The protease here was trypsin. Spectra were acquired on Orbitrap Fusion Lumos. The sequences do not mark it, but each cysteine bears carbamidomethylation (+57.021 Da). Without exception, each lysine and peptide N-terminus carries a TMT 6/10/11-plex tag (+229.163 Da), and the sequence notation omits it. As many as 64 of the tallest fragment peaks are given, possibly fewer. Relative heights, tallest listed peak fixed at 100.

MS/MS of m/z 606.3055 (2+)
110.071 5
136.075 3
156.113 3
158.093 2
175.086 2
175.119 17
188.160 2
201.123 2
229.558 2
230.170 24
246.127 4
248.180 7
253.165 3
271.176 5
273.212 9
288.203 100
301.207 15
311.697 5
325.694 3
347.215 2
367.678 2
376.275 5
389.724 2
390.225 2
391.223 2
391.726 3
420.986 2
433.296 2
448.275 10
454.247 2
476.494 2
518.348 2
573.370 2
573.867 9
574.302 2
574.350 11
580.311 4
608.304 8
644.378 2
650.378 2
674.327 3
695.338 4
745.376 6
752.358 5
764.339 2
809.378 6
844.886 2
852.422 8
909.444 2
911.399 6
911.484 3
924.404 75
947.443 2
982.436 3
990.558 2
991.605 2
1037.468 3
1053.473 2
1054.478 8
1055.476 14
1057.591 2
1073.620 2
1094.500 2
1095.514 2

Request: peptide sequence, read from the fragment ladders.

Neutral precursor mass: 1210.596 Da, from m/z 606.3055 at charge 2+.

Reading the y ions from the C-terminus, with water plus a proton (19.018) as the start:
y1 175.119: +156.101 = R
y2 288.203: +113.084 = L/I
y ion 764.339: +476.136 = an unread stretch
y ion 911.399: +147.060 = F
From the last y ion to the intact peptide (MH+): 300.20 = A with the terminal +229.16

Take a proton (1.007) as the start and read the b series from the N-terminus:
b1 301.207: +300.200 = A with the terminal +229.16
b2 448.275: +147.068 = F
b3 608.304: +160.029 = C(+57.02)
b4 695.338: +87.034 = S
b5 752.358: +57.020 = G
b6 809.378: +57.020 = G
b7 924.404: +115.026 = D
Spacing between the final b ion and MH+ minus water: 269.19 = maybe L/I + R; order not shown

matched_peptide = AFCSGGDIR; calculated_mass = 1210.597 Da. The steps do not tell L from I, so the letters chosen there are not shown by the ladders.

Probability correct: 0.99
Ion assignments: 288.203 [y2], 924.404 [b7], 230.170 [intact tag], 175.119 [y1], 301.207 [b1], 448.275 [b2], 273.212 [a1], 608.304 [b3], 809.378 [b6], 911.399 [y8], 271.176 [y2-NH3], 752.358 [b5], 695.338 [b4], 580.311 [a3], 158.093 [y1-NH3], 764.339 [y7]